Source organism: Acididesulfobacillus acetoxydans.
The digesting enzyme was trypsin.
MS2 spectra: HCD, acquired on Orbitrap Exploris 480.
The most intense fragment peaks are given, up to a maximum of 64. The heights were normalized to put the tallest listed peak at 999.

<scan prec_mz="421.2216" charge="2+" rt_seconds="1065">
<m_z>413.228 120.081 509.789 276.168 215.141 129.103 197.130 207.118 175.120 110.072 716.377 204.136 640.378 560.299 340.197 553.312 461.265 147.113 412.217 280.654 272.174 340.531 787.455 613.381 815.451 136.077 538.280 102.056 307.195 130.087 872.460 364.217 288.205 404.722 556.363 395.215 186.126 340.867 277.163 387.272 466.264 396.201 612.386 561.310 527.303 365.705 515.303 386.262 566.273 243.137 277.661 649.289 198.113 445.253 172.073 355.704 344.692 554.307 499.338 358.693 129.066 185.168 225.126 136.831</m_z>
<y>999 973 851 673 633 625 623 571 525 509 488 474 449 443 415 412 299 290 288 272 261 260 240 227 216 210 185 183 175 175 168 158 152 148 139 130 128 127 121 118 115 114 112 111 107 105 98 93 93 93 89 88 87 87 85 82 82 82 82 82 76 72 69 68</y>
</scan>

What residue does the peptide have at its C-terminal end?
That is arginine (R).

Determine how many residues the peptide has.
It contains 7 residues.

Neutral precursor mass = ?
840.429 Da; that is (m/z − 1.00728) times 2.

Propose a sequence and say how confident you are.
[Gln->pyro-Glu]-QGLFHTR
Confidence: 98%

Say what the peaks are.
175.120,y1
276.168,y2
413.228,y3
560.299,y4
280.654,y4²⁺
365.705,y6²⁺
566.273,b5
395.215,y3-H2O
396.201,y3-NH3
538.280,a5
412.217,prec-H2O²⁺
110.072,imm(H)
120.081,imm(F)

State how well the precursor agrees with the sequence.
From the calculated m/z, 421.2194, an error of +5.2 ppm follows.

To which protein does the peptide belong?
Succinate--CoA ligase [ADP-forming] subunit alpha (sucD, A0A8S0VX09), residues 20 to 26.

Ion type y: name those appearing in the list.
y1, y2, y3, y4 and y6.

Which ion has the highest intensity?
m/z 413.228 = y3; the last 3 residues (HTR), charge 1+.